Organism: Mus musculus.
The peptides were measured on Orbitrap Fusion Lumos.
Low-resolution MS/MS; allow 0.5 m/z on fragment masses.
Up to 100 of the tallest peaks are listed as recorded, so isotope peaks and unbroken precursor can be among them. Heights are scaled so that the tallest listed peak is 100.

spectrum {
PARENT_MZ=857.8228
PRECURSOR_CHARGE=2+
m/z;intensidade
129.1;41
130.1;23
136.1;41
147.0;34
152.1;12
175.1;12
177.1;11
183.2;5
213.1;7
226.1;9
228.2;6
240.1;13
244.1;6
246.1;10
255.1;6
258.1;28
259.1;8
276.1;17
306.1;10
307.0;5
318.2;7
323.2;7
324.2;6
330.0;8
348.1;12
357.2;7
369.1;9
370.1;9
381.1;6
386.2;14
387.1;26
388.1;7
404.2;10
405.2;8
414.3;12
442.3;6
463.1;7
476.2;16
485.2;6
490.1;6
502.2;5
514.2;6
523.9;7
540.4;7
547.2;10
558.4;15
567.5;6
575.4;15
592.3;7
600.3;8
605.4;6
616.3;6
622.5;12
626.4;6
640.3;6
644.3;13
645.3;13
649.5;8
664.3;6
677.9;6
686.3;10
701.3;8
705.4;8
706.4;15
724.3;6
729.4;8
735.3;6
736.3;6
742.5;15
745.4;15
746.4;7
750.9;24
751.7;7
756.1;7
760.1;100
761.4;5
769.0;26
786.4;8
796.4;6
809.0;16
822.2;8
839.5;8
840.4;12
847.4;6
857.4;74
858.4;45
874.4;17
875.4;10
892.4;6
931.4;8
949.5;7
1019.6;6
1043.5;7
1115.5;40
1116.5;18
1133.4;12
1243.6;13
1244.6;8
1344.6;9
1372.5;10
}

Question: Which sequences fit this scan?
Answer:
#1 GFDRVS(+79.97)TEGS(+79.97)DQEK (probable)

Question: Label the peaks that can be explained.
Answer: 147.0 = y1 +K, 276.1 = y2 +E, 404.2 = y3 +Q, 686.3 = y5 +S(+79.97)D, 476.2 = b4, 575.4 = b5 +V, 742.5 = b6 +S(+79.97), 129.1 = y1-18, 258.1 = y2-18, 386.2 = y3-18, 387.1 = y3-17, 502.2 = y4-17, 558.4 = b5-17, 644.3 = b6-98, 724.3 = b6-18, 745.4 = b7-98, 874.4 = b8-98, 931.4 = b9-98, 177.1 = a2, 547.2 = a5, 809.0 = precursor-98^2+, 388.1 = y3-17 iso1, 746.4 = b7-98 iso1

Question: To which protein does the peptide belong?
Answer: Peptidyl-glycine alpha-amidating monooxygenase (Pam, P97467), residues 943 to 956.

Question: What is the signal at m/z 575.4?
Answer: The ion b5 gives the peak at m/z 575.4; it corresponds to the first 5 residues (GFDRV), charge 1+.